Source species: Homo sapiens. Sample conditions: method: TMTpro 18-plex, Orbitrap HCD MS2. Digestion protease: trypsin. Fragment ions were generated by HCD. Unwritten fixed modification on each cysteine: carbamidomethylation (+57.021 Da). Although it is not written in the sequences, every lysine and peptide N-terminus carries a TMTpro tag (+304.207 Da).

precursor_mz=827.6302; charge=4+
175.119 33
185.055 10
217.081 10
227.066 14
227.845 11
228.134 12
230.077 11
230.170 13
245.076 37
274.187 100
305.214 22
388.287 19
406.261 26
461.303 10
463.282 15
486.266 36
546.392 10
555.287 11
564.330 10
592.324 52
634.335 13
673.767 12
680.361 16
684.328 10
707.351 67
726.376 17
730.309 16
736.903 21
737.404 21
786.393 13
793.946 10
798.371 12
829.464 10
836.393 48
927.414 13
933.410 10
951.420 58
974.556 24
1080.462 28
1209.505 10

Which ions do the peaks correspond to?
- y1, 175.119
- y2, 274.187
- y4, 486.266
- b1, 406.261
- b2, 463.282
- b3, 592.324
- b4, 707.351
- b5, 836.393
- b6, 951.420
- b7, 1080.462
- b8, 1209.505
- y5-H3PO4, 555.287
- y6-H3PO4, 684.328
- y7-H3PO4, 798.371
- y8-H3PO4, 927.414
- y9-H3PO4++, 680.361
- y10-H3PO4++, 736.903
- b6-H2O, 933.410
- a3, 564.330
- int ED-CO, 217.081
- int ED-H2O, 227.066
- int DN, 230.077
- int ED, 245.076
- int LK, 546.392
- whole tag, 305.214
- y10-H3PO4++ isotope, 737.404

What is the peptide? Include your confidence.
TGEDEDEEDNDALLKENES[+79.9663]PDVR [very strong]

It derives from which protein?
THO complex subunit 1 (THOC1, Q96FV9), residues 542 to 564.

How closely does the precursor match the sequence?
Since the calculated m/z is 827.6300, the error works out to +0.2 ppm.